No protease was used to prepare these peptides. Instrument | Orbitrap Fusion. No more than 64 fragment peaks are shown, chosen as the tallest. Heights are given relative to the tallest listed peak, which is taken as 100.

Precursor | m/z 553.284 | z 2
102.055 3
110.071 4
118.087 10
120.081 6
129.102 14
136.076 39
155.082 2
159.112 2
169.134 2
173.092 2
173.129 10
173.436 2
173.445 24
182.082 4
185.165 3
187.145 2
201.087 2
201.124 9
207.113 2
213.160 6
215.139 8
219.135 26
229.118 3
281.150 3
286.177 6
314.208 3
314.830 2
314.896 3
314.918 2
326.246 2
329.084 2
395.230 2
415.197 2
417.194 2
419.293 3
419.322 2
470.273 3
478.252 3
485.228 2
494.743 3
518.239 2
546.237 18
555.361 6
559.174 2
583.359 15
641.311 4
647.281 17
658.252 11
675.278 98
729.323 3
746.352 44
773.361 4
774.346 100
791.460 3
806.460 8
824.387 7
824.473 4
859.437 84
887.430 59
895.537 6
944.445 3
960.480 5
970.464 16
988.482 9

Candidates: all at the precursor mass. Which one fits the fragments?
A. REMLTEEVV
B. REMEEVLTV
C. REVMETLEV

REMEEVLTV, listed as B. Matches among the b and y ions: 4 for A, 9 for B and 5 for C.

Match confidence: very strong, 99%
Labelled peaks: b6 = 774.346; b5 = 675.278; a7 = 859.437; b7 = 887.430; a6 = 746.352; y2 = 219.135; b4 = 546.237; a5 = 647.281; b8-H2O = 970.464; b5-NH3 = 658.252; y1 = 118.087; b8 = 988.482; y2-H2O = 201.124; internal LT = 215.139; internal VL = 213.160; a8 = 960.480; internal VL-CO = 185.165; y3-H2O = 314.208; internal EV = 229.118; immonium E = 102.055; b8²⁺ = 494.743; a4 = 518.239; internal LT-CO = 187.145; b3 = 417.194